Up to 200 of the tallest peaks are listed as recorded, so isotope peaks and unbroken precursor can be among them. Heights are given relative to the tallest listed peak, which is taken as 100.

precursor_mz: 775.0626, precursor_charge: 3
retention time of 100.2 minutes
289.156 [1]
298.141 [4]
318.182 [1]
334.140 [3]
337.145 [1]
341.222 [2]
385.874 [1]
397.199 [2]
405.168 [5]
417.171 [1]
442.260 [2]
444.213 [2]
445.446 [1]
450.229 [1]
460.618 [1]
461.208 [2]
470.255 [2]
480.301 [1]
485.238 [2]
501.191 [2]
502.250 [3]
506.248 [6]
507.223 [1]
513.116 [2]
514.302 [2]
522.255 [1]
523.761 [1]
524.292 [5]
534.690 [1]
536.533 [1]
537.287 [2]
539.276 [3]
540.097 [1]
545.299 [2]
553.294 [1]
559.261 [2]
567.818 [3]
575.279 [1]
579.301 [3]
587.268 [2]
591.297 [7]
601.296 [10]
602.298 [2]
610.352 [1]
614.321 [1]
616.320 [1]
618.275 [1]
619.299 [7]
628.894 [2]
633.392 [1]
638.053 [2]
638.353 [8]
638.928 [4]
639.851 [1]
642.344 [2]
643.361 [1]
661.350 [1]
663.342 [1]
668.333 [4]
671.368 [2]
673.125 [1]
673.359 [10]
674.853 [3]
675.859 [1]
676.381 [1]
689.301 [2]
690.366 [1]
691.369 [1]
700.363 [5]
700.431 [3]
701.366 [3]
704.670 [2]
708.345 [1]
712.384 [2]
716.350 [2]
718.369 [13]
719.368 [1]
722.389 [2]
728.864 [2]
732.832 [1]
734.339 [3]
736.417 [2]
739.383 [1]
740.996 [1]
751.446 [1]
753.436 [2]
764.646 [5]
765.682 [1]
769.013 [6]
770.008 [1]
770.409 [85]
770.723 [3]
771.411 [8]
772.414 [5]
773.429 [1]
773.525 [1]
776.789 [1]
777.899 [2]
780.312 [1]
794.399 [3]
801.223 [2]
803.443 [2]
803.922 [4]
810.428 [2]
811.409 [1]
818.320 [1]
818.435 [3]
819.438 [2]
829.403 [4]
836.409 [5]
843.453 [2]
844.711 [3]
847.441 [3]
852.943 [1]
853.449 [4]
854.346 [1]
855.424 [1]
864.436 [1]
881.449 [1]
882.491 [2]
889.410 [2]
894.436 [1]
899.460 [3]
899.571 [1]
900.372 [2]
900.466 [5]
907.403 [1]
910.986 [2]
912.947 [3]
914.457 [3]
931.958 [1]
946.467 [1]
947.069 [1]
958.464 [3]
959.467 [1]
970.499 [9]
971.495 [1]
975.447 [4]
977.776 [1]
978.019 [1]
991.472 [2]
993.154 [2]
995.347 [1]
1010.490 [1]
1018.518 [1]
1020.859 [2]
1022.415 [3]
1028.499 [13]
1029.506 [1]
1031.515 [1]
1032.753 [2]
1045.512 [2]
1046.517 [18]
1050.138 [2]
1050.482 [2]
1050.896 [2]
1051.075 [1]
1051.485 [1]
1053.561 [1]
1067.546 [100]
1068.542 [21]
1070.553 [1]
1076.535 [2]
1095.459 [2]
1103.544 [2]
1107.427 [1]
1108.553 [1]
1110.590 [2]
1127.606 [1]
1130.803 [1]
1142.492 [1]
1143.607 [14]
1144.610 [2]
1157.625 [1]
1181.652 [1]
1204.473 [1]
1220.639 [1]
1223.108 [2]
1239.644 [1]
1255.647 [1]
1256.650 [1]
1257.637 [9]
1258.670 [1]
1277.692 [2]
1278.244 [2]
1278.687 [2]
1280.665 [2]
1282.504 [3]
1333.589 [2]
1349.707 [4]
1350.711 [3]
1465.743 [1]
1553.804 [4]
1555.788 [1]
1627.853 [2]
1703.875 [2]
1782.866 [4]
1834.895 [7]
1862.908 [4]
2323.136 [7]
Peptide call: GFEATLVQEAPIPAEPGALQER, probability 99%
Mods: none | Bonds covered: 12 of 21 | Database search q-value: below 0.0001 | Protein: Envoplakin (EVPL, Q92817) | Location: 650-671 | Species: Homo sapiens | Observed mass: 2322.166 Da
Matched peaks: 298.141 -> internal EAP; 334.140 -> b3+; 450.229 -> y8++; 545.299 -> y4+; 601.296 -> b6-H2O+; 602.298 -> b6-H2O+ iso1; 619.299 -> b6+; 673.359 -> y6+; 674.853 -> y13++; 700.363 -> b7-H2O+; 701.366 -> b7-H2O+ iso1; 718.369 -> b7+; 719.368 -> b7+ iso1; 739.383 -> y14++; 770.409 -> y7+; 771.411 -> y7+ iso1; 772.414 -> y7+ iso2; 794.399 -> y15-H2O++; 829.403 -> b8-NH3+; 852.943 -> y16++; 881.449 -> y8-H2O+; 899.460 -> y8+; 958.464 -> b9-NH3+; 959.467 -> b9-NH3+ iso1; 970.499 -> y9+; 971.495 -> y9+ iso1; 1018.518 -> a10+; 1028.499 -> b10-H2O+; 1029.506 -> b10-H2O+ iso1; 1046.517 -> b10+; 1067.546 -> y10+; 1068.542 -> y10+ iso1; 1239.644 -> b12-NH3+; 1256.650 -> b12+; 1277.692 -> y12+; 1278.687 -> y12+ iso1; 1553.804 -> b15+

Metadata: Species sampled: Homo sapiens. The sample: material: esophageal biopsy. The protease here was trypsin. MS instrument: timsTOF Pro 2.